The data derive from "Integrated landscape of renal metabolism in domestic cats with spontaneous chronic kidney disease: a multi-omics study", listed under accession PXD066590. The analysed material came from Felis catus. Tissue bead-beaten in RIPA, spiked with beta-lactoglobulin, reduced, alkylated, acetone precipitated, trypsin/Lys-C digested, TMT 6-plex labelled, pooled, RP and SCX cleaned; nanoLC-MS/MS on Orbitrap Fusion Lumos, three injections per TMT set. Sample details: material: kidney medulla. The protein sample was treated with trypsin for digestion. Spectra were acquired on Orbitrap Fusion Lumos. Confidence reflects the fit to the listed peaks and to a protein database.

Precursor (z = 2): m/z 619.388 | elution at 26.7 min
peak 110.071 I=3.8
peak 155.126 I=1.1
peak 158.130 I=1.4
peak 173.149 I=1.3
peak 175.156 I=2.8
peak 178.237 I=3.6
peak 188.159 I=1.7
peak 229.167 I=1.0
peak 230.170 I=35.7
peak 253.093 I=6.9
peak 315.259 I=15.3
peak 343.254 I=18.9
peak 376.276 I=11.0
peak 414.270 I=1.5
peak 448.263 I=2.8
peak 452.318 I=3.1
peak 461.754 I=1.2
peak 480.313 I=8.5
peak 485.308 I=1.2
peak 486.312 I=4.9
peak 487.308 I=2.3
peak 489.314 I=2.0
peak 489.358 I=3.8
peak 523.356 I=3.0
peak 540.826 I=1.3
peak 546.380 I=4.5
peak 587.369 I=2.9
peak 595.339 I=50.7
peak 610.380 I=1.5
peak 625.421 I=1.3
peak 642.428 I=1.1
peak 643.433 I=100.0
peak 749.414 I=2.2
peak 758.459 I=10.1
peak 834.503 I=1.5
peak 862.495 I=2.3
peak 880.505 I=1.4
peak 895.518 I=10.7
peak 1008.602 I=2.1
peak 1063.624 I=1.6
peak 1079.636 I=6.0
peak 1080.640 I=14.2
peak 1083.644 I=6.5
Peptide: [TMT6plex]-LHDAVPK[TMT6plex] [50%]
Matched peaks: 376.276 = y1 +K[TMT6plex], 643.433 = y4 +AVP, 758.459 = y5 +D, 895.518 = y6 +H, 448.263 = y6 2+, 343.254 = b1 +[TMT6plex]-L, 480.313 = b2 +H, 595.339 = b3 +D, 862.495 = b6 +AVP, 625.421 = y4-H2O, 315.259 = a1, 452.318 = a2, 834.503 = a6, 610.380 = precursor-H2O 2+, 253.093 = internal-HD, 110.071 = Imm-H, 230.170 = intact tag